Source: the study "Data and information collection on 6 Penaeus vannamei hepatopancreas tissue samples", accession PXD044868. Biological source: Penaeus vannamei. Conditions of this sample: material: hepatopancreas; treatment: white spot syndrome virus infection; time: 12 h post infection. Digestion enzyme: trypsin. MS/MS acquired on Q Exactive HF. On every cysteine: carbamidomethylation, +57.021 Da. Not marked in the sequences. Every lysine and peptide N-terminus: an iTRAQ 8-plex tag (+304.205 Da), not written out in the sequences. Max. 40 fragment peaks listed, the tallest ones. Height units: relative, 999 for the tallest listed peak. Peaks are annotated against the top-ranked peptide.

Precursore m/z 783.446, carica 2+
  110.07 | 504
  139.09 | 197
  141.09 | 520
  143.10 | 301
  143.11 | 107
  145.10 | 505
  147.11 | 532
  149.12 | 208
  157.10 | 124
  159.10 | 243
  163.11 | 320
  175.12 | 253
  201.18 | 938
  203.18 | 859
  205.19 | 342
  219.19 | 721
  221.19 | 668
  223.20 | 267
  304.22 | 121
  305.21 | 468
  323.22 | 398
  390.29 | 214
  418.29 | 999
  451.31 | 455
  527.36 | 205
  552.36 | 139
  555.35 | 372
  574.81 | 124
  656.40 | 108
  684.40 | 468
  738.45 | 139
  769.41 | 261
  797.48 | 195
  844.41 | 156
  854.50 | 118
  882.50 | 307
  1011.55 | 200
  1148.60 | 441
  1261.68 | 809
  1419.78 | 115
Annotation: 451.31: y1 +K, 552.36: y2 +T, 769.41: y4 +GC, 882.50: y5 +L, 1011.55: y6 +E, 1148.60: y7 +H, 574.81: y7++, 418.29: b1 +L, 555.35: b2 +H, 684.40: b3 +E, 797.48: b4 +L, 854.50: b5 +G, 390.29: a1, 527.36: a2, 656.40: a3, 110.07: imm(H)
Assignment: LHELGCTK (99%)
Modified residues: only the fixed ones
Formula: C54[13C]14H116N18[15N]2O19S
Calculated mass: 1564.8857 Da
Cleavages seen: 7 of 7
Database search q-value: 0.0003
Neutral mass: 1564.877 Da